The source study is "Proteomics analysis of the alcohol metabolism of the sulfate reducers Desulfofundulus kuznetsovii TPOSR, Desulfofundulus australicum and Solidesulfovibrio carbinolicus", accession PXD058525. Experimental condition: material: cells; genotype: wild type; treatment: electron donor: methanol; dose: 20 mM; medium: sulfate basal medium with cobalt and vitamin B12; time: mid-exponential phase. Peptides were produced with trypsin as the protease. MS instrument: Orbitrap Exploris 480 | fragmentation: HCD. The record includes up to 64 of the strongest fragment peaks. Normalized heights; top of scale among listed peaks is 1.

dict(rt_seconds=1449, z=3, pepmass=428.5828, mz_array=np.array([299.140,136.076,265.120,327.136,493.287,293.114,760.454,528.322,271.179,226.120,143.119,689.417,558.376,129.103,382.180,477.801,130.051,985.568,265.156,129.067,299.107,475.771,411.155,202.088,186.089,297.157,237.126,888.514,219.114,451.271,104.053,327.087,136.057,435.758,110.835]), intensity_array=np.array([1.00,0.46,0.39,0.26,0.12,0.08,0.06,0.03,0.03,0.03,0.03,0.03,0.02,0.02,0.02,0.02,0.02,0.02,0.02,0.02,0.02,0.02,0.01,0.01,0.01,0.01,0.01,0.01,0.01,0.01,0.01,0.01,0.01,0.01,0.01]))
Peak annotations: Imm-M = 104.053, b2 = 129.067, y1-H2O = 129.103, b3 = 186.089, y5-NH3^2 = 271.179, y9^2 = 493.287, y5 = 558.376, y6 = 689.417, y7 = 760.454, y8 = 888.514, y9 = 985.568
Matches:
1) AGGIPQAMAALRK (90%)
Mods: none
Formula: C55H98N18O15S
Bond coverage: 7 of 12
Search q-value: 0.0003
Protein: nicotinate-nucleotide diphosphorylase (carboxylating) (nadC, A0A4P6HKR6)
Location: 183-195
Order taken from the database: A1-G2, A9-K13